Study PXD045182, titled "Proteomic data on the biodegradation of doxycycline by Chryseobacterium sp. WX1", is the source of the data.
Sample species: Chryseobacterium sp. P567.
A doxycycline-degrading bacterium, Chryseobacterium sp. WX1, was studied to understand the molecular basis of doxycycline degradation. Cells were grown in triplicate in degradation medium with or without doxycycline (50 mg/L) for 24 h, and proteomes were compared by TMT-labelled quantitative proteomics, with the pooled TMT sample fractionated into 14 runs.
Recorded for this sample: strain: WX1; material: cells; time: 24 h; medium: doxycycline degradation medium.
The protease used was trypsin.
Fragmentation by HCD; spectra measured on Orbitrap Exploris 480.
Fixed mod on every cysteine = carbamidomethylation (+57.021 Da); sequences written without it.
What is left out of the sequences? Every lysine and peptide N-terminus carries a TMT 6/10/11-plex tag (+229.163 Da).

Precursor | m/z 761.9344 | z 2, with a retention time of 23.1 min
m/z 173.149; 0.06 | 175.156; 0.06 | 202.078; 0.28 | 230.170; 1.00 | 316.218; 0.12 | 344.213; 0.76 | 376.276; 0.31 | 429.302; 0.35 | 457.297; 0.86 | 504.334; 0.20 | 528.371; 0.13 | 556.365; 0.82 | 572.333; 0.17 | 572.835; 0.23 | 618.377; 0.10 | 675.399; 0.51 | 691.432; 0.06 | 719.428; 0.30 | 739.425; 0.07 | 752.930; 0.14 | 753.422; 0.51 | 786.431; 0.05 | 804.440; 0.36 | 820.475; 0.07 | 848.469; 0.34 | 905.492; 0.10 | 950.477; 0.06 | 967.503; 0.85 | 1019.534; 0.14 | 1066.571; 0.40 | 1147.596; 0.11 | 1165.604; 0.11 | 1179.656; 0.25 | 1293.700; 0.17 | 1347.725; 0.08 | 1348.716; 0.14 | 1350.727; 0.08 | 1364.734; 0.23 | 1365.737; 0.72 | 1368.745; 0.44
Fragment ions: y1 376.276, y2 504.334, y3 618.377, y4 675.399, y5 804.440, y6 967.503, y7 1066.571, y8 1179.656, b1 344.213, b2 457.297, b3 556.365, b4 719.428, b5 848.469, b6 905.492, b7 1019.534, b8 1147.596, y5-H2O 786.431, y6-NH3 950.477, a1 316.218, a2 429.302, a3 528.371, a4 691.432, a5 820.475, precursor-H2O++ 752.930, precursor-NH3++ 753.422, whole tag 230.170
First choice: NLVYEGNQK
Posterior probability: 99%
PTMs: only the fixed ones
Molecular formula: C62[13C]8H113N15[15N]2O20
Calculated mass: 1521.8557 Da
Precursor error: -0.9 ppm
Share of listed intensity explained: 76%
Backbone bonds with an ion: 8 of 8
Source protein: Tetratricopeptide repeat protein (EU348_03845, A0A411DJ16)
Location: 28-36
Stretches of unproven order: none